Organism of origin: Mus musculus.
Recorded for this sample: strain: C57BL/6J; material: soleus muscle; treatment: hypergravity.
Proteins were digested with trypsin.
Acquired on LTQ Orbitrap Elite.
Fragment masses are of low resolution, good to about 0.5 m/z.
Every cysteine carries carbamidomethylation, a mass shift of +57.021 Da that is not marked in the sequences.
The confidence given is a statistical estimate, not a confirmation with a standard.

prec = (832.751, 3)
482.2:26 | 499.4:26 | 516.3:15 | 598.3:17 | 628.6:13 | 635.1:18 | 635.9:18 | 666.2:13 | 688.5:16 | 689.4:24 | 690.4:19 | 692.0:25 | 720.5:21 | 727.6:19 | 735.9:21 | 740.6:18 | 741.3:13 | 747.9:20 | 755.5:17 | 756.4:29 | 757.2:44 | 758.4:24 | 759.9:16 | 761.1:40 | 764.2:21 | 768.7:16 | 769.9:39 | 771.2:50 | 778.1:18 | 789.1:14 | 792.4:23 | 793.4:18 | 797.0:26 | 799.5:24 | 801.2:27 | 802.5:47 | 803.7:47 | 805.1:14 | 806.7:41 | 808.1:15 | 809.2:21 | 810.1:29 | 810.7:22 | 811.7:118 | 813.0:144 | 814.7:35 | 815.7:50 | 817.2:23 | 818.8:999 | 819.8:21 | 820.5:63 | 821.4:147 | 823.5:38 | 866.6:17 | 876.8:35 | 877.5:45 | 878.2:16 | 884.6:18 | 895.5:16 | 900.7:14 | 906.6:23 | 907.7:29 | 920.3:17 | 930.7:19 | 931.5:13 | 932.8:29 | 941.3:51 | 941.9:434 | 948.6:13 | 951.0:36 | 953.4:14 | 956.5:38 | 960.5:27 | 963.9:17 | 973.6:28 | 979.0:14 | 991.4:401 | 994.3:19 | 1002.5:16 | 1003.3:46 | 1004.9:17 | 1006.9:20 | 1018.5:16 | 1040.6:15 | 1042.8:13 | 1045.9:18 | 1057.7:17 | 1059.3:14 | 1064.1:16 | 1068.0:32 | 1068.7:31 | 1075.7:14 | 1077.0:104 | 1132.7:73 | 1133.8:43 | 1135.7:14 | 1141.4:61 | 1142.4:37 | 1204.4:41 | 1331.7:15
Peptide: TNEK(+43.01)VELQELNDRFANYIEK
Confidence: tentative
Next best: (+43.01)-TNEKVELQELNDRFANYIEK (doubtful)
Protein's organism: Mus musculus | Measured neutral mass: 2495.231 Da
Assignments under the best match: 692.0 y11(2+), 756.4 y12(2+), 811.7 y13-H2O(2+) or y13-NH3(2+), 820.5 y13(2+), 941.9 y15(2+), 991.4 y16(2+), 1077.0 y17(2+)